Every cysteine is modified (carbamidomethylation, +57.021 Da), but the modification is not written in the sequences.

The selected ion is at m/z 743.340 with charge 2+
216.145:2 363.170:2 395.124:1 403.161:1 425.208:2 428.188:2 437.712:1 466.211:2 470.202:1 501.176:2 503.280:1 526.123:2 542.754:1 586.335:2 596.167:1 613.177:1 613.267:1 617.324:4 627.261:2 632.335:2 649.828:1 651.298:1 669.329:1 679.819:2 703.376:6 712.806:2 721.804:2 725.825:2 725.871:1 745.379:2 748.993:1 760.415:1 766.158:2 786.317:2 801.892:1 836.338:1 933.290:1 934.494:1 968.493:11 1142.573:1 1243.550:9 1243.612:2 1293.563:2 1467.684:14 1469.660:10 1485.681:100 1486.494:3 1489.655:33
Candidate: EICDHQAEQLSR
Estimated confidence: good
Modified residues: only the fixed ones
Formula: C59H96N20O23S
Cleavages seen: 5 of 11
Measured neutral mass: 1484.665 Da
Order taken from the database: E1-I2, H5-Q6, E8-R12
Ion assignments: {"1485.681": "precursor", "968.493": "y8", "1243.550": "y10", "703.376": "y6", "632.335": "y5", "1293.563": "b11-H2O", "403.161": "b3", "836.338": "b7-H2O", "613.267": "y10-H2O^2"}

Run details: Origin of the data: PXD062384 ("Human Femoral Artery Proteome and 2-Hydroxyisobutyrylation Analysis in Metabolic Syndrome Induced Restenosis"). Sample from Homo sapiens. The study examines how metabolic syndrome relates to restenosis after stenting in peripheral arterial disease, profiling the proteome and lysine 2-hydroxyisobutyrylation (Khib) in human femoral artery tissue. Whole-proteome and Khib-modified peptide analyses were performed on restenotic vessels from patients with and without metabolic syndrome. Digestion was done with trypsin. Mass spectrometer used: timsTOF Pro. Charge deconvolution was applied to those fragments whose charge was readable.